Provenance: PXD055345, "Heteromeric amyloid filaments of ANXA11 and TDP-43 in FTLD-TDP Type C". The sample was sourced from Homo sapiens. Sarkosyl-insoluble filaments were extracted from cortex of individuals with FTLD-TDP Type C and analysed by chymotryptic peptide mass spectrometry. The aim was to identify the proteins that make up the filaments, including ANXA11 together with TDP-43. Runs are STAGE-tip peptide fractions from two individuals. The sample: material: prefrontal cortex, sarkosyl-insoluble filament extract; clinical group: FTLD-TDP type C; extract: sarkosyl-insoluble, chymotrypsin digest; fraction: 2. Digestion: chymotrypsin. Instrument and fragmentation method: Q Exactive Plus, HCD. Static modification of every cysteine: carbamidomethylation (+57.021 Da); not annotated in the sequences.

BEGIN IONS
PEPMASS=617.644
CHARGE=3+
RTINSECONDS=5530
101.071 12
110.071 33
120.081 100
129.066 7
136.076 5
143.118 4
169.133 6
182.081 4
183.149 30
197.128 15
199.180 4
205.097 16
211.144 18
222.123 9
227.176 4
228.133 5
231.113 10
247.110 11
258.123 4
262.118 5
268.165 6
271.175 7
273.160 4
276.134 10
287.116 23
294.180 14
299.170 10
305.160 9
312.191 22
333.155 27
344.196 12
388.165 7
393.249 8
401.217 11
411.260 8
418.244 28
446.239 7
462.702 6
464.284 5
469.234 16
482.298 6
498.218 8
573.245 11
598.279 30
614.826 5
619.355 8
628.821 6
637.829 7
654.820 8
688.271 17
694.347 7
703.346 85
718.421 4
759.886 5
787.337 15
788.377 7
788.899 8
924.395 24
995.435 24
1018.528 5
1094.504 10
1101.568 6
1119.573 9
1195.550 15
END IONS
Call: GAFGLPITVAHVDGQTHM (99%)
Elemental formula: C82H127N23O24S; Cleavages seen: 14 of 17; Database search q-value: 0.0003; Protein match: Glutathione S-transferase kappa 1 (GSTK1, Q9Y2Q3); Location: 179-196; Taxon: Homo sapiens; Precursor neutral mass: 1849.910 Da; Specificity: one end was not made by the enzyme; Residues whose order the peaks leave open: G1-A2, G14-Q15, H17-M18
What each peak is: 101.071 is a2, 110.071 is immonium H, 120.081 is immonium F, 129.066 is b2, 183.149 is internal LP-28, 205.097 is internal FG, 211.144 is internal LP, 258.123 is b3-18, 268.165 is internal GLP, 276.134 is b3, 287.116 is y2, 294.180 is internal PIT-18, 305.160 is a4, 312.191 is internal PIT, 333.155 is b4, 388.165 is y3, 411.260 is internal PITV, 418.244 is a5, 446.239 is b5, 462.702 is y8^2, 482.298 is internal PITVA, 498.218 is y9^2, 573.245 is y5, 598.279 is y11^2, 619.355 is internal PITVAH, 654.820 is y12^2, 688.271 is y6, 694.347 is y13-18^2, 703.346 is y13^2, 759.886 is y14^2, 787.337 is y7, 924.395 is y8, 995.435 is y9, 1094.504 is y10, 1195.550 is y11